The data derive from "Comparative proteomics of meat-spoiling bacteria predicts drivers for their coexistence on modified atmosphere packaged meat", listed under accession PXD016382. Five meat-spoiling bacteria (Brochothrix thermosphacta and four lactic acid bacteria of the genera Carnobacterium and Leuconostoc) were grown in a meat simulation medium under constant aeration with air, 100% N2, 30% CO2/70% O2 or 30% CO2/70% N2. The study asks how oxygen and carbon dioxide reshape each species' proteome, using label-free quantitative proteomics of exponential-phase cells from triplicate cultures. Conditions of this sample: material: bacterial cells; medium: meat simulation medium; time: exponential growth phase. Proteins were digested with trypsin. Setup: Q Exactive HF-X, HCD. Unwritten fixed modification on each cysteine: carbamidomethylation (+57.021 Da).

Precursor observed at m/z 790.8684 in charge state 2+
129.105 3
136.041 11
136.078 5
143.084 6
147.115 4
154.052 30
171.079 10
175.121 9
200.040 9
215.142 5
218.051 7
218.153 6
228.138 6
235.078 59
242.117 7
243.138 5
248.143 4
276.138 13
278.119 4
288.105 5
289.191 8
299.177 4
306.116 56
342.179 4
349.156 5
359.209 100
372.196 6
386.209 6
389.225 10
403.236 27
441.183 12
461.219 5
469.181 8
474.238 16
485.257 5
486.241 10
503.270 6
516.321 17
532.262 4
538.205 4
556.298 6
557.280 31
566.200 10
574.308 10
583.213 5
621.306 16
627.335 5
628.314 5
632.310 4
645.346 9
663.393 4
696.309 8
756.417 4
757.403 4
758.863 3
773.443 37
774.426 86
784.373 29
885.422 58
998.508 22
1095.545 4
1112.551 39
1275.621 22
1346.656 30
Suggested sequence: SM(ox)AYNLTYFDPSR
Estimated probability: 99%
Elemental formula: C70H101N17O23S; Calculated mass: 1579.6977 Da; Precursor mass error: +15.5 ppm; Cleavages seen: 10 of 12; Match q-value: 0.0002; Measured neutral mass: 1579.722 Da
Peaks accounted for: 359.21 is y3 | 235.08 is b2 | 885.42 is y7 | 306.12 is b3 | 1112.55 is y9 | 1346.66 is y11 | 784.37 is y6 | 998.51 is y8 | 1275.62 is y10 | 474.24 is y4 | 621.31 is y5 | 441.18 is a4 | 566.20 is b5-NH3 | 171.08 is b2-CH4SO | 175.12 is y1 | 696.31 is b6 | 469.18 is b4 | 242.12 is b3-CH4SO | 228.14 is int(NL) | 215.14 is int(LT) | 288.11 is b3-H2O | 136.08 is immonium Y | 349.16 is int(AYN) | 342.18 is y3-NH3 | 278.12 is a3 | 632.31 is b6-CH4SO | 758.86 is p-CH4SO 2+